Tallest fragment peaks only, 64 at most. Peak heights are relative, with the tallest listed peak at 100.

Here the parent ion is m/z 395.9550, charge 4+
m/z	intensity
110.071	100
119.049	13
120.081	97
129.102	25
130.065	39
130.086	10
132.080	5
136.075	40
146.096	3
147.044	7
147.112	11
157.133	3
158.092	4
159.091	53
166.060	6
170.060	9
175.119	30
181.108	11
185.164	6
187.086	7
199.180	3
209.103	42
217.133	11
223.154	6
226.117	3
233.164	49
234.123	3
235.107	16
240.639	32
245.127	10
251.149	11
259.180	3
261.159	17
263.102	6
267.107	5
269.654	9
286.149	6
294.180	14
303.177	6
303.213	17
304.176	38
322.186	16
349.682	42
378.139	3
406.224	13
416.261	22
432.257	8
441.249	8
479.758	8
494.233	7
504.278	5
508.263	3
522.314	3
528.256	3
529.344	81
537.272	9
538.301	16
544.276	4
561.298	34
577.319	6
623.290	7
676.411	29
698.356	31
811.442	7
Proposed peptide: HALWDFLHEEKR (99%)
Elemental formula: C73H105N21O19 | Calculated mass: 1579.7896 Da | Precursor mass error: +0.8 ppm | Cleavages seen: 10 of 11 | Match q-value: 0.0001 | Measured neutral mass: 1579.791 Da | Order taken from the database: H1-A2
Fragment ions:
110.071	100	immonium H
119.049	13	?
120.081	97	immonium F
129.102	25	?
130.065	39	?
130.086	10	?
132.080	5	?
136.075	40	?
146.096	3	?
147.044	7	?
147.112	11	?
157.133	3	?
158.092	4	y1-17
159.091	53	immonium W
166.060	6	?
170.060	9	?
175.119	30	y1
181.108	11	a2
185.164	6	?
187.086	7	?
199.180	3	?
209.103	42	b2
217.133	11	?
223.154	6	internal-LH-28
226.117	3	?
233.164	49	internal-FL-28
234.123	3	?
235.107	16	internal-DF-28
240.639	32	?
245.127	10	?
251.149	11	internal-LH
259.180	3	?
261.159	17	internal-FL
263.102	6	internal-DF
267.107	5	internal-HE
269.654	9	?
286.149	6	?
294.180	14	?
303.177	6	?
303.213	17	y2
304.176	38	b3-18
322.186	16	b3
349.682	42	y5(2+)
378.139	3	?
406.224	13	y6(2+)
416.261	22	?
432.257	8	y3
441.249	8	?
479.758	8	y7(2+)
494.233	7	?
504.278	5	?
508.263	3	b4
522.314	3	?
528.256	3	?
529.344	81	?
537.272	9	y8(2+)
538.301	16	?
544.276	4	y4-17
561.298	34	y4
577.319	6	?
623.290	7	b5
676.411	29	?
698.356	31	y5
811.442	7	y6

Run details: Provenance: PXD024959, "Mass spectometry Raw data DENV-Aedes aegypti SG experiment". The study covers Aedes aegypti and Dengue virus. Proteins were digested with trypsin.